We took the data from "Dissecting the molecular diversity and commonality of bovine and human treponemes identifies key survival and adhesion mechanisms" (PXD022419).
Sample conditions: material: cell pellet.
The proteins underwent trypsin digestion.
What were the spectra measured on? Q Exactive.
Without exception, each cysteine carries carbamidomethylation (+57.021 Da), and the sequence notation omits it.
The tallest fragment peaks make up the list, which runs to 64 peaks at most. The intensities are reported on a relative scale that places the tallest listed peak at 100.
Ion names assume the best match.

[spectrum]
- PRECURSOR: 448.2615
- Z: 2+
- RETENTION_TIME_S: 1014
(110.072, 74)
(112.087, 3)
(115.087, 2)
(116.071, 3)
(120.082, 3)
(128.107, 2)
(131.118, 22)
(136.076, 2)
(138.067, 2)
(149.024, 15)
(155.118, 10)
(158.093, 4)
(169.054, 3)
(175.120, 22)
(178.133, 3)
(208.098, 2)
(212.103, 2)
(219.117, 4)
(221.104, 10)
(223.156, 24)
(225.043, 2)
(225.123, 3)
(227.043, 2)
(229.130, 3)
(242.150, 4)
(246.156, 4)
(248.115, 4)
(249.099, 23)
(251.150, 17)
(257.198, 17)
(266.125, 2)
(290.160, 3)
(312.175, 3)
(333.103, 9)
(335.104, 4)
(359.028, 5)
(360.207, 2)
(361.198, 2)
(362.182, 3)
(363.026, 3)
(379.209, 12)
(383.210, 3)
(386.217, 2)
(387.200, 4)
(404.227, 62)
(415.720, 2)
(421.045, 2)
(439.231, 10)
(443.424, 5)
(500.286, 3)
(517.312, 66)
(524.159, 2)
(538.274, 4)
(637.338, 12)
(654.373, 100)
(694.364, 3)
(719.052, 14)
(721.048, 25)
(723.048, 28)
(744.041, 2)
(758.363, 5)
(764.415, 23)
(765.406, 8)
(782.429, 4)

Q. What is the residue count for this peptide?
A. Residue count: 8.

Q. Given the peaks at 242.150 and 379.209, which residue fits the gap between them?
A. It works out to 137.059, which fits histidine (H) (residue mass 137.059).

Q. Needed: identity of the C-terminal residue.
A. R = arginine.

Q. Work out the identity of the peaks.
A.
175.120,y1
246.156,y2
404.227,y4
517.312,y5
654.373,y6
782.429,y7
242.150,b2
379.209,b3
361.198,b7++
158.093,y1-NH3
229.130,y2-NH3
386.217,y4-H2O
387.200,y4-NH3
500.286,y5-NH3
637.338,y6-NH3
764.415,y7-H2O
765.406,y7-NH3
383.210,y7-NH3++
225.123,b2-NH3
362.182,b3-NH3
223.156,int(HL-CO)
251.150,int(HL)
266.125,int(QH)
110.072,Imm-H
112.087,Imm-R-NH3

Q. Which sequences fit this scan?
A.
- IQHLGTAR, 0.99

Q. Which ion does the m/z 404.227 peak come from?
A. The ion y4 gives the peak at m/z 404.227; it corresponds to the last 4 residues (GTAR), charge 1+.

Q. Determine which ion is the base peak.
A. m/z 654.373 is labelled y6, which refers to the last 6 residues (HLGTAR), charge 1+.